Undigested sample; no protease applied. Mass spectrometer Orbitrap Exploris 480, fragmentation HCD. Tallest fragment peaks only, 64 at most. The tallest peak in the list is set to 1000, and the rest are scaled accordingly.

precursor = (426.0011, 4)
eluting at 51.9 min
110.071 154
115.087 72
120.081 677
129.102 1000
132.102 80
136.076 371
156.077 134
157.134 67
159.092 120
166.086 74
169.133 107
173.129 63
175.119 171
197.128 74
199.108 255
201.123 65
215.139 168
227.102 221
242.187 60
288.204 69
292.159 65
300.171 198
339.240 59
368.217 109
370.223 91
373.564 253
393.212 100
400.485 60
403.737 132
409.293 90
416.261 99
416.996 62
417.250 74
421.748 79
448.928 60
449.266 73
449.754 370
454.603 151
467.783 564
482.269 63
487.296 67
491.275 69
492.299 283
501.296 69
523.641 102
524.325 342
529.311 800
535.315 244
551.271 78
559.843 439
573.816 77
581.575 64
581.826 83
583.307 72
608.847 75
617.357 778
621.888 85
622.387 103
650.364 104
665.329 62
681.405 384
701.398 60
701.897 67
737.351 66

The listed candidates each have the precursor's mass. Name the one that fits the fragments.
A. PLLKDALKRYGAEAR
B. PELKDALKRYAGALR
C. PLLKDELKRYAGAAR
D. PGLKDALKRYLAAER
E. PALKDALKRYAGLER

B, peptide PELKDALKRYAGALR. Ion matches (b and y): 2 for A, 18 for B, 2 for C, 2 for D and 3 for E.

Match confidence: 99%
Labelled peaks:
y11²⁺ 617.357
y8²⁺ 467.783
y10²⁺ 559.843
y12²⁺ 681.405
Imm-Y 136.076
y9²⁺ 524.325
y13³⁺ 492.299
a2 199.108
y10³⁺ 373.564
y14³⁺ 535.315
b2 227.102
y1 175.119
y12³⁺ 454.603
y7²⁺ 403.737
y6 650.364
y4 416.261
p-NH3⁴⁺ 421.748
y11-NH3²⁺ 608.847
b5 583.307
y2 288.204
y5 487.296
b5²⁺ 292.159
LK internal 242.187